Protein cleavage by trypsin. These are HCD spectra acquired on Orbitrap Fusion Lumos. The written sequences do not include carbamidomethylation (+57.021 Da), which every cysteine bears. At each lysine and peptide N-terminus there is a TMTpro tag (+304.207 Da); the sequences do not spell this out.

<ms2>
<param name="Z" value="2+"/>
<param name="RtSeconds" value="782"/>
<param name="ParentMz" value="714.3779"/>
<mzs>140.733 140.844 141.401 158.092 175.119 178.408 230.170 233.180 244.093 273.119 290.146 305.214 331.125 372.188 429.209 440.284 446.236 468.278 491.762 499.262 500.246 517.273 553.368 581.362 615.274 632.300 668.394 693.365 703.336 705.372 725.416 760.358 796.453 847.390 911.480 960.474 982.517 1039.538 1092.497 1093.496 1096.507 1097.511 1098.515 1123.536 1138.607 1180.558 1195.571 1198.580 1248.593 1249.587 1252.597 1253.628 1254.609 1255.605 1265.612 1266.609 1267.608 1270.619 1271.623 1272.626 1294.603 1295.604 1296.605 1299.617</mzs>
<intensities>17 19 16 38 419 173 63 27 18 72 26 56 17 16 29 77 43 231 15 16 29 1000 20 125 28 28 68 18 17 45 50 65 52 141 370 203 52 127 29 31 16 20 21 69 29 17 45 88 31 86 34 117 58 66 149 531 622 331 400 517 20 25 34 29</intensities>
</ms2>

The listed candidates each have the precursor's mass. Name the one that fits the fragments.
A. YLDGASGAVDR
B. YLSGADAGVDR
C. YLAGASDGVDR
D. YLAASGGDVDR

Answer: B

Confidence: 0.99
Peak identities: 175.119 (y_1), 290.146 (y_2), 446.236 (y_4), 517.273 (y_5), 632.300 (y_6), 703.336 (y_7), 760.358 (y_8), 847.390 (y_9), 960.474 (y_10), 468.278 (b_1), 581.362 (b_2), 668.394 (b_3), 725.416 (b_4), 796.453 (b_5), 911.480 (b_6), 982.517 (b_7), 1039.538 (b_8), 1138.607 (b_9), 1253.628 (b_10), 158.092 (y_1-NH3), 273.119 (y_2-NH3), 372.188 (y_3-NH3), 429.209 (y_4-NH3), 499.262 (y_5-H2O), 500.246 (y_5-NH3), 615.274 (y_6-NH3), 440.284 (a_1), 553.368 (a_2), 705.372 (parent-H2O++), 244.093 (internal GAD), 331.125 (internal SGAD), 305.214 (whole tag)